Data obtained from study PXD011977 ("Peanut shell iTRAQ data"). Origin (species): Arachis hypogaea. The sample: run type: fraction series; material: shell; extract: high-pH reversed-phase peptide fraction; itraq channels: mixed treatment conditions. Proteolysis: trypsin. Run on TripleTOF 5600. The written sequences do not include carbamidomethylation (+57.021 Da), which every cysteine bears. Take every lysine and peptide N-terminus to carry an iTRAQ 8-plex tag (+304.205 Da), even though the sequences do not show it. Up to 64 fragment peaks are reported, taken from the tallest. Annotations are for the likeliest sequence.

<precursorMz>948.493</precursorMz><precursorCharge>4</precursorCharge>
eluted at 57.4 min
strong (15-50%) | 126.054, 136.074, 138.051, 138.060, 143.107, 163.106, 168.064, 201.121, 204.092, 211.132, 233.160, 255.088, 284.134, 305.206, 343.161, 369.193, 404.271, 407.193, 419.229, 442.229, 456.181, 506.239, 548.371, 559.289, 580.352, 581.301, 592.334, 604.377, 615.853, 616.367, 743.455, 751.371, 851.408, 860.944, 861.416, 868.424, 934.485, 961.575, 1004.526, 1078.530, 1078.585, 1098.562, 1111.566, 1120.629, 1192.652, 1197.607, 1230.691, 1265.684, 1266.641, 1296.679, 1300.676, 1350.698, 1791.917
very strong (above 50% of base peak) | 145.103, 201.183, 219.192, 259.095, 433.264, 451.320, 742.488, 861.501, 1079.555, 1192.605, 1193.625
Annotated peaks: 559.289 is y5+; 1120.629 is y7+; 1350.698 is y9+; 860.944 is y13++; 1791.917 is y14+; 433.264 is b1+; 580.352 is b2+; 1079.555 is b6+; 1192.605 is b7+; 136.074 is immonium Y
Candidate: QFQEQNLPSFLYSLAGELAN[Deamidated]DEKPAESR [moderate, 80%]